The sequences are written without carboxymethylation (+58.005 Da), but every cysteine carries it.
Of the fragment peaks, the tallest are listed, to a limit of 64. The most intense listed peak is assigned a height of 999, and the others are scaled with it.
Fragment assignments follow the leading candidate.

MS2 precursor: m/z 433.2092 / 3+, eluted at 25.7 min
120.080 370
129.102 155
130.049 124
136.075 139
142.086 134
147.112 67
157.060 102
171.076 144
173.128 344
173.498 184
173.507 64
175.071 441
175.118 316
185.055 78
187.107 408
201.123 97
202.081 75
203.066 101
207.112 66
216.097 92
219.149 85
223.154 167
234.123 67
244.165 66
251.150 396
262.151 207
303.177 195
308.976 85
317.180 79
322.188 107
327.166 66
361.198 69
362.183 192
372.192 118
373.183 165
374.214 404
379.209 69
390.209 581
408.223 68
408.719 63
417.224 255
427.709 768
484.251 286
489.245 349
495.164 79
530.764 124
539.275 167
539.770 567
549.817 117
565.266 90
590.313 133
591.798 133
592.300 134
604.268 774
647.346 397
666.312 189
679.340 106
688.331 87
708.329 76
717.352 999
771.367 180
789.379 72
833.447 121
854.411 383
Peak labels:
- 175.071: a(2)
- 175.118: y(1)
- 185.055: b(2)-H2O
- 203.066: b(2)
- 216.097: internal-SQ
- 223.154: internal-LH-CO
- 251.150: internal-LH
- 303.177: y(2)
- 374.214: y(3)
- 379.209: internal-QLH
- 427.709: y(7)²⁺
- 484.251: y(8)²⁺
- 489.245: y(4)
- 539.275: y(9)-H2O²⁺
- 539.770: y(9)-NH3²⁺
- 591.798: y(10)²⁺
- 592.300: y(10)²⁺ M+1
- 604.268: y(5)
- 717.352: y(6)
- 854.411: y(7)
Peptide matches:
1) DSQLHLDDAQR, probability 99%
Modified residues: none | Calculated monoisotopic mass: 1296.6058 Da | Precursor mass error: -0.1 ppm | Intensity explained: 51% | Order not shown by the fragments: none

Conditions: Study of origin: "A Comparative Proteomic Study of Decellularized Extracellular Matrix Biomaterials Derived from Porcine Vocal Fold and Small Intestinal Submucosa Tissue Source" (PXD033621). Organism of origin: Sus scrofa. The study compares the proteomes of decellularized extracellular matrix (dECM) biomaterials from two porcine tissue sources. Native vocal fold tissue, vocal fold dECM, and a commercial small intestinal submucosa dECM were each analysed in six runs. Sample details: material: vocal fold; treatment: native (not decellularized). The enzyme used for digestion was trypsin. What were the spectra measured on? Orbitrap Fusion.